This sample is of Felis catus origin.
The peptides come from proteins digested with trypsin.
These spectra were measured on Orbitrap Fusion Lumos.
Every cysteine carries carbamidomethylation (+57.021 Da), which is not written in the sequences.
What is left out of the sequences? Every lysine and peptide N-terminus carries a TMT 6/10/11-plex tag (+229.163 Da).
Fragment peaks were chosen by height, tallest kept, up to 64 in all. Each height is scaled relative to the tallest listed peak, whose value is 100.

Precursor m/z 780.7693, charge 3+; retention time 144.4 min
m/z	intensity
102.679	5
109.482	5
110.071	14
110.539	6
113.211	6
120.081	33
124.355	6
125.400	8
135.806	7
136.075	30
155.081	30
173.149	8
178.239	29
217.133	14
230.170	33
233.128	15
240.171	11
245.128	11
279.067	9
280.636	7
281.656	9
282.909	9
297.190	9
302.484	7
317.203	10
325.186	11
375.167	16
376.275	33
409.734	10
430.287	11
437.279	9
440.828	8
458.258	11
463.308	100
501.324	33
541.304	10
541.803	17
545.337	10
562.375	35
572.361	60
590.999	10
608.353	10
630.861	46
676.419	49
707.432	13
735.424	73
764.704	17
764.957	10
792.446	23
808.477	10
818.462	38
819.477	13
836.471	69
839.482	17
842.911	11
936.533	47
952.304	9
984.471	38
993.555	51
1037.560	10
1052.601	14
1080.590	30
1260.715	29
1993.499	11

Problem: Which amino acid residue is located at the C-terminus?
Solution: K (lysine).

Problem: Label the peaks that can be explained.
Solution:
376.275: y(1)
463.308: y(2)
562.375: y(3)
676.419: y(4)
839.482: y(5)
936.533: y(6)
993.555: y(7)
1260.715: y(10)
630.861: y(10) 2+
317.203: b(1)
430.287: b(2)
501.324: b(3)
572.361: b(4)
735.424: b(5)
836.471: b(6)
1080.590: b(8)
818.462: b(6)-H2O
707.432: a(5)
808.477: a(6)
1052.601: a(8)
155.081: internal-PG
217.133: internal-PF-CO
245.128: internal-PF
325.186: internal-PGLG
375.167: internal-PYN
120.081: F immonium
136.075: Y immonium
230.170: whole tag

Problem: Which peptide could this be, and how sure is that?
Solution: SIAAYTPFPGLGPYNVSK
ID confidence: almost certain, 99%

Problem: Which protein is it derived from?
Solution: Dehydrogenase/reductase SDR family member 4 (LOC101098145, A0ABI7ZW35), residues 170 to 187.

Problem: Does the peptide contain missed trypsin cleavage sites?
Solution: It has none.

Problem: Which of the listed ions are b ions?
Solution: b1, b2, b3, b4, b5, b6 and b8.